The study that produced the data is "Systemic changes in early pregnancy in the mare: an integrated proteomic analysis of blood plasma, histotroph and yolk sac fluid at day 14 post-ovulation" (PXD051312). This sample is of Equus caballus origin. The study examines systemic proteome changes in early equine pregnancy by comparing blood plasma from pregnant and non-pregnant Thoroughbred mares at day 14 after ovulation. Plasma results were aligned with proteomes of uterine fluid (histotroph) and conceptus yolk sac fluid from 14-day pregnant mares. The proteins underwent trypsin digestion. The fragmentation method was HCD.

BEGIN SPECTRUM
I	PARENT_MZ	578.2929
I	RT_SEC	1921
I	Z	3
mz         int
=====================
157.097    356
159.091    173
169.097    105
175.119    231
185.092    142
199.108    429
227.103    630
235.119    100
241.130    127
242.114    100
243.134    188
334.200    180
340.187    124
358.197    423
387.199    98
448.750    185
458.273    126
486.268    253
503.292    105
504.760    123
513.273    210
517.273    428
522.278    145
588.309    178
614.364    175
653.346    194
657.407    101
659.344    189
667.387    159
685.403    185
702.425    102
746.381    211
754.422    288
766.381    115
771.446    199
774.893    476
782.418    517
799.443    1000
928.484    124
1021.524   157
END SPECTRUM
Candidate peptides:
1. SPGWQRPHQAAPSTGR, probability 0.99
Theoretical neutral mass: 1731.8553 Da
Error: +0.9 ppm
Share of listed intensity explained: 32%
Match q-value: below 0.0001
Protein match: PDZ and LIM domain 5 (PDLIM5, A0A5F5PHG7)
Stretches of unproven order: S1-P2, Q5-R6, P7-Q9, P12-G15
Peak labels:
a2 157.097
imm(W) 159.091
y1 175.119
b2 185.092
b3 242.114
y5 517.273
y6 588.309
y12²⁺ 653.346
y7 659.344
y13²⁺ 746.381
y14-NH3²⁺ 766.381
y14²⁺ 774.893
y10 1021.524